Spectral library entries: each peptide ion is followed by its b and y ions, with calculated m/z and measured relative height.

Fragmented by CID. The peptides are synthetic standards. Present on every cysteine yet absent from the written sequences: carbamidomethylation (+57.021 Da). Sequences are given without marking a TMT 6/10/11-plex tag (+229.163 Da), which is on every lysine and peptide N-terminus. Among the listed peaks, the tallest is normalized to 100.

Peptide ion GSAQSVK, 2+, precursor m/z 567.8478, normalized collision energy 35
287.1917;13 "b1"
374.2237;26 "b2"
376.2757;100 "y1"
381.2396;1 "y5^2"
424.7556;1 "y6^2"
445.2608;39 "b3"
475.3441;32 "y2"
562.3762;45 "y3"
573.3194;15 "b4"
660.3514;48 "b5"
690.4348;34 "y4"
759.4199;43 "b6"
761.4719;33 "y5"
848.5039;26 "y6"

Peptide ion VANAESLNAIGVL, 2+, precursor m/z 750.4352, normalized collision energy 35
514.3187;67 "b3"
586.3559;33 "y6"
714.3984;100 "b5"
914.5145;67 "b7"
1028.5574;33 "b8"
1099.5945;100 "b9"
1100.5946;33 "y11"
1212.6786;67 "b10"
1269.7001;33 "b11"

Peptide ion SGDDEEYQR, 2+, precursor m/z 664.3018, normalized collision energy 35
420.1801;3 "y6^2"
466.2408;22 "y3"
489.2506;53 "b3"
506.2043;3 "y8^2"
595.2834;33 "y4"
604.2776;100 "b4"
724.3260;53 "y5"
733.3202;22 "b5"
839.3530;36 "y6"
862.3628;50 "b6"
954.3799;3 "y7"
1011.4014;3 "y8"
1025.4261;8 "b7"
1153.4846;8 "b8"